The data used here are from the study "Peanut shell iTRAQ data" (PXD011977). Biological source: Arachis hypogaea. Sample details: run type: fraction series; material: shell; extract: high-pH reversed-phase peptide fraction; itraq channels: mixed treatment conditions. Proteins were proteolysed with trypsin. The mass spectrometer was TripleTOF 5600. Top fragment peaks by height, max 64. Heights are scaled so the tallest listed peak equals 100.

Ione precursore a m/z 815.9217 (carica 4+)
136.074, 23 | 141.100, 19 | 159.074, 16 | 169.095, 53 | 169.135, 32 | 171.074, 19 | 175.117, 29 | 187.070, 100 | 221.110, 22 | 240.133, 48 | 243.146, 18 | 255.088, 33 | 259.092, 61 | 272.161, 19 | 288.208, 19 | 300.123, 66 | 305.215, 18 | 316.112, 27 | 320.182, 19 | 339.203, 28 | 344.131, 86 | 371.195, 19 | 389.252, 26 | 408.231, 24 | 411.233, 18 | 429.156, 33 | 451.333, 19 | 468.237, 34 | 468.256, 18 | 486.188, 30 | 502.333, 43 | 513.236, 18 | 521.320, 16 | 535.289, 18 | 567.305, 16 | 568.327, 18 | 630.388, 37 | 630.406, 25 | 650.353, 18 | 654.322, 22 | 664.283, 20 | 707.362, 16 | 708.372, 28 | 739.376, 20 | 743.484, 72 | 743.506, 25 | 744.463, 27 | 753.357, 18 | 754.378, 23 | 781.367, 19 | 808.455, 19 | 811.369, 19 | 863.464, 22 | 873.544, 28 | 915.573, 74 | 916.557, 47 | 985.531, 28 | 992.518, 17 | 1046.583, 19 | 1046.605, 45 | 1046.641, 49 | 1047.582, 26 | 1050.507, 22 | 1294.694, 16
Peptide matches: {"[+42.0106]-AGEEGPVVAAEPAAPAIGEPMDIMTALQLTLR": "90%"}
Modifications: acetylation on the N-terminus
Formula: C142H234N36O47S2
Calculated mass: 3259.6469 Da
Mass error: +3.3 ppm
Explained intensity: 40%
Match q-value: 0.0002
Measured neutral mass: 3259.658 Da
Order not fixed by the main ion series: A1-G2, P6-V8, A9-A14, P15-I23, T25-A26
Annotation: [(171.074, "b2+"), (175.117, "y1+"), (240.133, "int(PAA)"), (288.208, "y2+"), (300.123, "b3+"), (316.112, "int(GEE)"), (339.203, "int(PAIG)"), (344.131, "int(PMD)"), (371.195, "int(VAAE)"), (389.252, "y3+"), (429.156, "b4+"), (486.188, "b5+"), (502.333, "y4+"), (630.388, "y5+"), (664.283, "b7-H2O+"), (743.484, "y6+"), (781.367, "b8+"), (915.573, "y8+"), (985.531, "y18++"), (1046.605, "y9+")]